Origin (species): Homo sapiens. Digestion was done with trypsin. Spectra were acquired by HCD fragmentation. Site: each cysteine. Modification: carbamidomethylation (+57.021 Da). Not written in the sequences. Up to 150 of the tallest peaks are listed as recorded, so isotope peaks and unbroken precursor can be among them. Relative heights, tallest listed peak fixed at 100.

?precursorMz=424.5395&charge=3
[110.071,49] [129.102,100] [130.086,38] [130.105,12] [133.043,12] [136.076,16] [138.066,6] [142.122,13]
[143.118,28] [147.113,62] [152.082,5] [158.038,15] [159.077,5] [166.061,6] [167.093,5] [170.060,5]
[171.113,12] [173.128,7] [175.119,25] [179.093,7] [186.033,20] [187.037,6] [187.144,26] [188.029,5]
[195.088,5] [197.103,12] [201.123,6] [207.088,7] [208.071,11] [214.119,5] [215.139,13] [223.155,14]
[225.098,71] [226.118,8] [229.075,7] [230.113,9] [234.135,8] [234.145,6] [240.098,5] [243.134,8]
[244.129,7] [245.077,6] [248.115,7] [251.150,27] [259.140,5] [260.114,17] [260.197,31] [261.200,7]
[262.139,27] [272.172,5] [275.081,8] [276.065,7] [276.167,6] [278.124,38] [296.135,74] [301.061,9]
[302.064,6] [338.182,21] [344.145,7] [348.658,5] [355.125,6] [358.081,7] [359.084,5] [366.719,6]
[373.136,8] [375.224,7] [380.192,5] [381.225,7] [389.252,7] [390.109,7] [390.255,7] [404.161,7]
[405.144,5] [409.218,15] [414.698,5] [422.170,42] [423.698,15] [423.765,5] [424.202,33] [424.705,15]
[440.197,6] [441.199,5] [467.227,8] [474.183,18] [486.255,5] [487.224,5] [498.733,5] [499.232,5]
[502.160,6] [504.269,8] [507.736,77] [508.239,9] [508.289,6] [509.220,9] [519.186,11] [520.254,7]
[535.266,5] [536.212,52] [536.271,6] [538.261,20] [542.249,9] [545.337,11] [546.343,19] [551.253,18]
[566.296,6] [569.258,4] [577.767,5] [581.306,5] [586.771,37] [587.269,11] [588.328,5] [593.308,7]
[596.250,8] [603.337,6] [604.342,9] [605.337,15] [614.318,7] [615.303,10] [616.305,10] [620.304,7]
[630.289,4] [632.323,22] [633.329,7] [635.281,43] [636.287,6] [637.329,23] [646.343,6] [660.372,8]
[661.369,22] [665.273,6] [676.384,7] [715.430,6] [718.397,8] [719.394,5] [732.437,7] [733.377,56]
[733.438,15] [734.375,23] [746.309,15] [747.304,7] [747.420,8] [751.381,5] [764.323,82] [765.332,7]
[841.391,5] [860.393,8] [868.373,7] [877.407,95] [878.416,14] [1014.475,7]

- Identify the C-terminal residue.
  Lysine, K.

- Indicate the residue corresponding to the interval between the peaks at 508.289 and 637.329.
  The gap amounts to 129.040; the matching residue is glutamate (E) at residue mass 129.043.

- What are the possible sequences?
  #1 VASHLEVNCDK, probability 99%

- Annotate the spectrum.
  110.07 H immonium | 129.10 y1-H2O | 130.09 y1-NH3 | 130.11 y1-H2O M+1 | 133.04 C(cam) immonium | 143.12 a2 | 147.11 y1 | 159.08 internal AS | 171.11 b2 | 197.10 internal SH-CO | 207.09 internal SH-H2O | 214.12 internal VN | 215.14 internal LE-CO | 223.16 internal HL-CO | 225.10 internal SH | 243.13 internal LE | 244.13 y2-H2O | 251.15 internal HL | 262.14 y2 | 275.08 internal NC | 276.07 internal CD | 278.12 internal ASH-H2O | 296.14 internal ASH | 338.18 internal SHL | 380.19 internal HLE | 390.11 internal NCD | 404.16 y3-H2O | 405.14 y3-NH3 | 409.22 internal ASHL | 422.17 y3 | 467.23 internal SHLE | 498.73 y8-H2O^2 | 499.23 y8-H2O^2 M+1 | 507.74 y8^2 | 508.24 y8^2 M+1 | 508.29 b5 | 519.19 y4-NH3 | 536.21 y4 | 542.25 y9-H2O^2 | 551.25 y9^2 | 577.77 y10-H2O^2 | 586.77 y10^2 | 587.27 y10^2 M+1 | 635.28 y5 | 636.29 y5 M+1 | 637.33 b6 | 746.31 y6-H2O | 764.32 y6 | 765.33 y6 M+1 | 877.41 y7 | 878.42 y7 M+1 | 1014.48 y8

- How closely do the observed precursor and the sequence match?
  Error in ppm: -0.7 (calculated m/z 424.5398).

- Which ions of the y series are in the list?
  y1, y2, y3, y4, y5, y6, y7, y8, y9 and y10.

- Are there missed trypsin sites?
  Zero missed sites.